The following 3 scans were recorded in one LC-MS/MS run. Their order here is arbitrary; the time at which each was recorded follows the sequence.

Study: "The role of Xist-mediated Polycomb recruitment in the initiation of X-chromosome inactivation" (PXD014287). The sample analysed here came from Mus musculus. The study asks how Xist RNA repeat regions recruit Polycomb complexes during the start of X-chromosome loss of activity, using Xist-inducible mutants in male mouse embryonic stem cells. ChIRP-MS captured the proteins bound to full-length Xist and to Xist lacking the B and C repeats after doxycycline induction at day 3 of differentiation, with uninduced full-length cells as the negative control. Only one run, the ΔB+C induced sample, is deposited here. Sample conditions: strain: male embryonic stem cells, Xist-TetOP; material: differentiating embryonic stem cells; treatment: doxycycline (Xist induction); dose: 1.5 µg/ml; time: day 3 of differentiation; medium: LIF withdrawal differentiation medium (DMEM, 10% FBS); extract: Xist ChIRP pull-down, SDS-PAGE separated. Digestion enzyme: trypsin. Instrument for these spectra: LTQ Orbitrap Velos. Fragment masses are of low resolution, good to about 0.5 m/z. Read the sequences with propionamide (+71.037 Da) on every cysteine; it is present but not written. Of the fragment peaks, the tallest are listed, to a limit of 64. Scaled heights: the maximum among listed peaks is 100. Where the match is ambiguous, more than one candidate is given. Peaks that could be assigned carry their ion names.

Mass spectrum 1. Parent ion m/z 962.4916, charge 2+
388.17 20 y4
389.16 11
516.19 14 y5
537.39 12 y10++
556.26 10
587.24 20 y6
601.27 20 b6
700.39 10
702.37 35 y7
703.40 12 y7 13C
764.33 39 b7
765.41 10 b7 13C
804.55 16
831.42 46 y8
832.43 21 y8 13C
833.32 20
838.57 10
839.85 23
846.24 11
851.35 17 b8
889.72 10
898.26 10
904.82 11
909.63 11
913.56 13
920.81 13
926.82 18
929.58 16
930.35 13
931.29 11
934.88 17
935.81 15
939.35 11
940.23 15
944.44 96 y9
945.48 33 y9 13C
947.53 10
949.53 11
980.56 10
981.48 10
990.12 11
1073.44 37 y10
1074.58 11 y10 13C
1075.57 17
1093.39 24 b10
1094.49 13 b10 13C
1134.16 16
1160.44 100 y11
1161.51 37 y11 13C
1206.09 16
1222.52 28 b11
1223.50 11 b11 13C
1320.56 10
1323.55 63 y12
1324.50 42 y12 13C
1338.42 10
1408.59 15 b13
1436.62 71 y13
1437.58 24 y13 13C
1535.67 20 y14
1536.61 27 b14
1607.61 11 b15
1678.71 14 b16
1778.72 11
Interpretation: GM[Oxidation]ALVLYSEIEDAQAAVK
Match confidence: near certain
Recorded at 55.2 min

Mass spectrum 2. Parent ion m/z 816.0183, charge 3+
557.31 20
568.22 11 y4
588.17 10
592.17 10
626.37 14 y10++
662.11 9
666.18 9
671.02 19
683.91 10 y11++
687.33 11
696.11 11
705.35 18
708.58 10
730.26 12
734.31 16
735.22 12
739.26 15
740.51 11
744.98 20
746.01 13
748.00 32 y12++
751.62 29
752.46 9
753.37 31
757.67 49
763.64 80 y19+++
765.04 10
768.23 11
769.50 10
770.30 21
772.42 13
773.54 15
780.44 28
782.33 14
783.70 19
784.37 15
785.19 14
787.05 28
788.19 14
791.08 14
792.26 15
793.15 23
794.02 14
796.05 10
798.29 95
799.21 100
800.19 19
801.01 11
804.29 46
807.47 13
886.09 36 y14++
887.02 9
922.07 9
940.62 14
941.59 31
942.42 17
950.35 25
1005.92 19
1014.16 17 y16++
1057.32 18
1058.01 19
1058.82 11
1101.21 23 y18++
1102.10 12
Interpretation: ASSSSQQEFQDHMSEAQHQQR
Match confidence: near certain
Recorded at 19.1 min

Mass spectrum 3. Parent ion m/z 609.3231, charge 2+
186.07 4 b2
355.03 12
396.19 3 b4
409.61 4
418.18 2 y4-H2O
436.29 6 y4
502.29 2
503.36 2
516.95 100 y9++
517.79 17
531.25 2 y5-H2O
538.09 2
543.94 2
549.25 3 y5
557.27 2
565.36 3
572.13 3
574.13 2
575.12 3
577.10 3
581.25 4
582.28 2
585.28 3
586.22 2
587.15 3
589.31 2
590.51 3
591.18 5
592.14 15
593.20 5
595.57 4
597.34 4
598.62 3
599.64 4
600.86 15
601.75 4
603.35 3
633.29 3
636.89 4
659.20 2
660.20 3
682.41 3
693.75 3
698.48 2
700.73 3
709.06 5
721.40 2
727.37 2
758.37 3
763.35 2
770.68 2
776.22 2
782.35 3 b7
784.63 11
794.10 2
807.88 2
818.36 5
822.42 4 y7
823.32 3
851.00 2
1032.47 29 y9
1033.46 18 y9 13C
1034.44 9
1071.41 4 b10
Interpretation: GQPLCVLSAMK
Match confidence: near certain
Recorded at 42.7 min